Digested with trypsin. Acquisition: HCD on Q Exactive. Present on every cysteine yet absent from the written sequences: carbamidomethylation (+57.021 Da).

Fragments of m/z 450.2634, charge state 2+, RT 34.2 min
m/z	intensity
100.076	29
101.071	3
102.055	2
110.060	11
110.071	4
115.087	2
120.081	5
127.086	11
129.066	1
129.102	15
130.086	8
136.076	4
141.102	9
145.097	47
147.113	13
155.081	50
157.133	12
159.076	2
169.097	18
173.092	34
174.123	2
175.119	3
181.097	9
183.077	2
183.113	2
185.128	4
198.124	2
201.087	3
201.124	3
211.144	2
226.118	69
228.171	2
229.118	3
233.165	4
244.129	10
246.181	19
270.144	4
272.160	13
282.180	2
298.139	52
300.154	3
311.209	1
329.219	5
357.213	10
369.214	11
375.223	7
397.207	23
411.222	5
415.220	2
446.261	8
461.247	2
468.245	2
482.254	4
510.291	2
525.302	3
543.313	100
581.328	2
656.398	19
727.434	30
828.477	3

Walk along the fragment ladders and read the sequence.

For the precursor at m/z 450.2634 in charge state 2+, the neutral mass is 898.512 Da.

Take water plus a proton (19.018) as the start and read the y series from the C-terminus:
y1 147.113: +128.095 = K
y2 246.181: +99.068 = V
y3 375.223: +129.042 = E
y4 446.261: +71.038 = A
y5 543.313: +97.052 = P
y6 656.398: +113.085 = L/I
y7 727.434: +71.036 = A
y8 828.477: +101.043 = T
How far from the last y ion to MH+? 71.04 = A

The b ions, taken from the N-terminus, build up from a proton (1.007):
b2 173.092: +172.085 = perhaps A + T (order unknown)
b3 244.129: +71.037 = A
b4 357.213: +113.084 = L/I
b6 525.302: +168.089 = perhaps A + P (order unknown)
Last b -> MH+ - H2O (whole peptide): 356.21 = a stretch that the mass alone does not identify

The matched peptide is ATALPAEVK, calculated mass 898.512 Da. The steps do not tell L from I, so the letters chosen there are not shown by the ladders.

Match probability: 99%
Matched peaks:
147.11  y1
246.18  y2
375.22  y3
446.26  y4
543.31  y5
272.16  y5^2
656.40  y6
727.43  y7
828.48  y8
173.09  b2
244.13  b3
357.21  b4
525.30  b6
129.10  y1-18
130.09  y1-17
228.17  y2-18
155.08  b2-18
226.12  b3-18
145.10  a2
329.22  a4
141.10  int. PA-28
157.13  int. AL-28
169.10  int. PA
183.08  int. AE-18
185.13  int. AL
201.09  int. AE
201.12  int. EV-28
211.14  int. LP
229.12  int. EV
282.18  int. ALP
298.14  int. PAE
300.15  int. AEV
397.21  int. PAEV
411.22  int. LPAE
102.06  immonium E